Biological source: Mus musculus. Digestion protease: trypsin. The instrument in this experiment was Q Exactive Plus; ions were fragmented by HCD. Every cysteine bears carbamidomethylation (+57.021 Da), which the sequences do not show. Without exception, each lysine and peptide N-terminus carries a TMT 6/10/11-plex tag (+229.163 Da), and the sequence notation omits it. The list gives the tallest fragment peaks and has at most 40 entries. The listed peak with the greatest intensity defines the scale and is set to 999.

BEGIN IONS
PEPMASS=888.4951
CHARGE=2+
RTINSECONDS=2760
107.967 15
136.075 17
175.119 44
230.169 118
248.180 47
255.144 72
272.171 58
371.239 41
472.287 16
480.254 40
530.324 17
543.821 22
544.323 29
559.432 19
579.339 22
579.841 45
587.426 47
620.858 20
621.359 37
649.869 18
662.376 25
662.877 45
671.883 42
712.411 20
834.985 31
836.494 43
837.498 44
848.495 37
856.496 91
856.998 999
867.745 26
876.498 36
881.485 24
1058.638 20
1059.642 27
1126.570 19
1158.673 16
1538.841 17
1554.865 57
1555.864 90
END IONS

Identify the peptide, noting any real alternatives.
KCEPIAM(+15.99)TVPR
ID confidence: 99%

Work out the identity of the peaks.
175.119	y1
230.169	intact tag
255.144	y2-NH3
272.171	y2
371.239	y3
472.287	y4
543.821	b5++
544.323	b5++ 13C
559.432	a1
579.339	b6++
587.426	b1
836.494	y8-CH4SO
837.498	y8-CH4SO 13C
848.495	a3
856.496	parent-CH4SO++
876.498	b3

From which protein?
Coronin-1A (Coro1a, O89053), residues 344 to 354.

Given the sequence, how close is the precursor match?
Since the calculated m/z is 888.4992, the error works out to -4.7 ppm.